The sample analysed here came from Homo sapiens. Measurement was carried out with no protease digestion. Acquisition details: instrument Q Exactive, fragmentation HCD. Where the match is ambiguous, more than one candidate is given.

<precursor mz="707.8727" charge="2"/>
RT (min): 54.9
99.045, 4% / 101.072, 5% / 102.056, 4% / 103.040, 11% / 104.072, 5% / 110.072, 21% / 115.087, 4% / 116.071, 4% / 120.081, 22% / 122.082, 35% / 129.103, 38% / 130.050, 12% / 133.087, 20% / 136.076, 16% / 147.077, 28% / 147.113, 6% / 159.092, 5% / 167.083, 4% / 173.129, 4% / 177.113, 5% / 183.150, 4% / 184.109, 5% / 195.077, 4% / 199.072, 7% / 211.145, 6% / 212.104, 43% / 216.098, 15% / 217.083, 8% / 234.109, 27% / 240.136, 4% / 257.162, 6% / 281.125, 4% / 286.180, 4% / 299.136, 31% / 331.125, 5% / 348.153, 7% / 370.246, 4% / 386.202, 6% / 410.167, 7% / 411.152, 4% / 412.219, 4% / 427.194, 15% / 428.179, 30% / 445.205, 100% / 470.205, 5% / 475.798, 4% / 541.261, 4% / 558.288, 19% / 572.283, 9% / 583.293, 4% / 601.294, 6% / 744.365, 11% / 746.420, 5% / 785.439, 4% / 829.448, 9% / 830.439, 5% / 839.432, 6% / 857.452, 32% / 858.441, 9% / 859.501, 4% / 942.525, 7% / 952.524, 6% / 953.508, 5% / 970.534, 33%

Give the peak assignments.
147.077 y1+, 234.109 y2+, 348.153 y3+, 445.205 y4+, 558.288 y5+, 257.162 b2+, 386.202 b3+, 572.283 b4+, 744.365 b6+, 857.452 b7+, 970.534 b8+, 130.050 y1-NH3+, 216.098 y2-H2O+, 217.083 y2-NH3+, 331.125 y3-NH3+, 427.194 y4-H2O+, 428.179 y4-NH3+, 541.261 y5-NH3+, 240.136 b2-NH3+, 839.432 b7-H2O+, 952.524 b8-H2O+, 953.508 b8-NH3+, 183.150 IP-CO internal, 184.109 PN-CO internal, 211.145 IP internal, 212.104 PN internal, 281.125 PNS-H2O internal, 299.136 PNS internal, 412.219 IPNS internal, 101.072 imm. Q, 102.056 imm. E, 159.092 imm. W

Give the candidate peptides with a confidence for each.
{"KQEWTAIIPNSQ": "99%"}

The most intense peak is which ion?
The signal at m/z 445.205 corresponds to y4+, namely the last 4 residues (PNSQ), charge 1+.

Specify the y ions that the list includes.
y1, y2, y3, y4 and y5.

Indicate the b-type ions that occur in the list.
b2, b3, b4, b6, b7 and b8.

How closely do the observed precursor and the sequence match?
Calculated m/z 707.8699 implies an error of +4.0 ppm.